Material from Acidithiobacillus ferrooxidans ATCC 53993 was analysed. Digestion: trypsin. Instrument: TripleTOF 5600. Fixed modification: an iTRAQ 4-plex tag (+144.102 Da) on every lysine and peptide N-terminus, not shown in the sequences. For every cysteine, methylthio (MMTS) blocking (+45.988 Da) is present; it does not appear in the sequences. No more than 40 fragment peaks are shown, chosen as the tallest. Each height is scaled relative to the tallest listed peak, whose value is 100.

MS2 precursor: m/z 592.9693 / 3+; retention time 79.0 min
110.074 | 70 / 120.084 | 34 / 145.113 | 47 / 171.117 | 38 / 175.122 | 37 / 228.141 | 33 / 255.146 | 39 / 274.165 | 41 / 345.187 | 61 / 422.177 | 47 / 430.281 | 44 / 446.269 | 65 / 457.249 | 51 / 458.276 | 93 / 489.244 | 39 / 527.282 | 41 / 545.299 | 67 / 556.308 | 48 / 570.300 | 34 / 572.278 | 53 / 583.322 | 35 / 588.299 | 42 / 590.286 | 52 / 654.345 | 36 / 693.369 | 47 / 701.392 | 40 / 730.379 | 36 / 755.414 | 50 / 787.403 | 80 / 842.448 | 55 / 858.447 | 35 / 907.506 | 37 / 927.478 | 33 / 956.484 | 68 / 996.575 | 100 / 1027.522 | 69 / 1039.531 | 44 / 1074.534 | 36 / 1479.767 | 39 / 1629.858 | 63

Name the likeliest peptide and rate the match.
DTGATIFAYHVANPR, 99%

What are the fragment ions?
175.12 → y1
457.25 → y4
556.31 → y5
693.37 → y6
927.48 → y8
1074.53 → y9
489.24 → b4
590.29 → b5
255.15 → y2-17
572.28 → b5-18
110.07 → Imm-H
Probable second peptide in the scan: EALSQGGAIGLAQANSTAHTGIR, 4+, precursor 592.57. Ions: b2 345.19, y4 446.27, b4 545.30, b6 730.38, y7 755.41, b7 787.40, y8 842.45, y9 956.48, y10 1027.52